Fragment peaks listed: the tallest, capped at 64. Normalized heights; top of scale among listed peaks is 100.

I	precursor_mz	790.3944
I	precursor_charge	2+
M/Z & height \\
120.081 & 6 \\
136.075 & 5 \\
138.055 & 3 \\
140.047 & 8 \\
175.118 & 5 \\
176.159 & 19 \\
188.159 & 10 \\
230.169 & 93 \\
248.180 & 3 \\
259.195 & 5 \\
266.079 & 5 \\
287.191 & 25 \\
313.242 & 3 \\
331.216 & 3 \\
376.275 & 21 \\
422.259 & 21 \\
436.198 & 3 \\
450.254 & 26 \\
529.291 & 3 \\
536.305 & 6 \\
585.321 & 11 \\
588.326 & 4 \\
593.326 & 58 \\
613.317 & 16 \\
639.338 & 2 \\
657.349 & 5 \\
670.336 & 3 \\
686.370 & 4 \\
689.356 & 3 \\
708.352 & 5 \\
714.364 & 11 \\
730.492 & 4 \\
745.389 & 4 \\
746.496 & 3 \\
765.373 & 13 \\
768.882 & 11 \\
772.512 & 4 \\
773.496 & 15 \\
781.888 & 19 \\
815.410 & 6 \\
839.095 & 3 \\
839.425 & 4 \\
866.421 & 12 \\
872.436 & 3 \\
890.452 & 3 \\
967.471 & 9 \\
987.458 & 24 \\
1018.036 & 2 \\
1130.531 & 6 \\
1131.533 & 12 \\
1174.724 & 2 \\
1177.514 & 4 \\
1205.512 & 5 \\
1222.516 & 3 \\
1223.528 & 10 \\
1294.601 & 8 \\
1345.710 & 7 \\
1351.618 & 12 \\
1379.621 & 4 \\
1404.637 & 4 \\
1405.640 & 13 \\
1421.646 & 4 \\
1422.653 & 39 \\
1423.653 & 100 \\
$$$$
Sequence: [TMT6plex]-GYYTTGDGC[Carbamidomethyl]K[TMT6plex]
Confidence: 0.99
PTMs: a TMT 6/10/11-plex tag on the N-terminus, carbamidomethylation on C9 and a TMT 6/10/11-plex tag on K10; Precursor error: -0.7 ppm; Explained intensity: 50%; Bonds covered: 9 of 9; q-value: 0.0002; From protein: acetate--CoA ligase (NEMVEDRAFT_v1g184779, A7S2B4); Species: Nematostella vectensis; Precursor neutral mass: 1578.774 Da; Stretches of unproven order: none
Peaks accounted for:
376.275,y(1)
536.305,y(2)
593.326,y(3)
708.352,y(4)
765.373,y(5)
866.421,y(6)
967.471,y(7)
1130.531,y(8)
287.191,b(1)
450.254,b(2)
613.317,b(3)
714.364,b(4)
815.410,b(5)
872.436,b(6)
987.458,b(7)
259.195,a(1)
422.259,a(2)
585.321,a(3)
686.370,a(4)
136.075,immonium Y
230.169,whole tag

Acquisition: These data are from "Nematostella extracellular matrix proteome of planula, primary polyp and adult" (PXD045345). Species of origin: Nematostella vectensis. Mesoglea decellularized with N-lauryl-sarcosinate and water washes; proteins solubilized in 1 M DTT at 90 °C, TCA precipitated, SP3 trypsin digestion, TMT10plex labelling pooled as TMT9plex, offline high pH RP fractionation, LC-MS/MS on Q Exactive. Experimental condition: material: decellularized mesoglea (extracellular matrix). The protease here was trypsin. Instrument for these spectra: Q Exactive.